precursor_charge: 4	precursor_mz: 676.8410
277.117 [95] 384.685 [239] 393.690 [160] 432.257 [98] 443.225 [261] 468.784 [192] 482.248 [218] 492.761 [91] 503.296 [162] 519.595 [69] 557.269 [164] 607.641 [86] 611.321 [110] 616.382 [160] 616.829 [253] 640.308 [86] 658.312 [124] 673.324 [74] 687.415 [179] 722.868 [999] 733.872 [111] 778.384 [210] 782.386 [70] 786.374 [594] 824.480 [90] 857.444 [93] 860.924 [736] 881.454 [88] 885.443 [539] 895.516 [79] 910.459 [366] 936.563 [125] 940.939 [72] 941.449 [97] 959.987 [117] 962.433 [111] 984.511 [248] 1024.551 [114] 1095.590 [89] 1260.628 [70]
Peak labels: y4 432.26 | y5 503.30 | y6 616.38 | y7 687.42 | y8 824.48 | y9 895.52 | y10 1024.55 | y11 1095.59 | y12++ 616.83 | y14++ 722.87 | y14+++ 482.25 | y16++ 860.92 | y17++ 910.46 | y18++ 959.99 | b5 557.27 | b6 658.31 | b7 786.37 | b7++ 393.69 | b8 885.44 | b8++ 443.23 | b9 984.51 | b9++ 492.76 | b11 1260.63 | b17++ 940.94 | b18+++ 673.32 | y15-H2O++ 778.38 | b6-H2O 640.31 | b7-H2O++ 384.69 | a8 857.44 | int. FE 277.12
Possible peptides:
1. DRDGLTQVVFEPDHAEAHALAGSLR (confidence 99%)
Molecular formula: C116H182N36O39; Mass error: -0.6 ppm; Backbone bonds with an ion: 15 of 24; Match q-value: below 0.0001; Species: Myxococcus xanthus; Observed mass: 2703.335 Da

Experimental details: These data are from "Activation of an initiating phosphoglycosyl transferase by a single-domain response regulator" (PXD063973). Source species: Myxococcus xanthus DK 1622. Sample conditions: strain: DK1622 background; material: cells. The digest was prepared with trypsin. Instrument: Orbitrap Exploris 480 (fragmentation by HCD).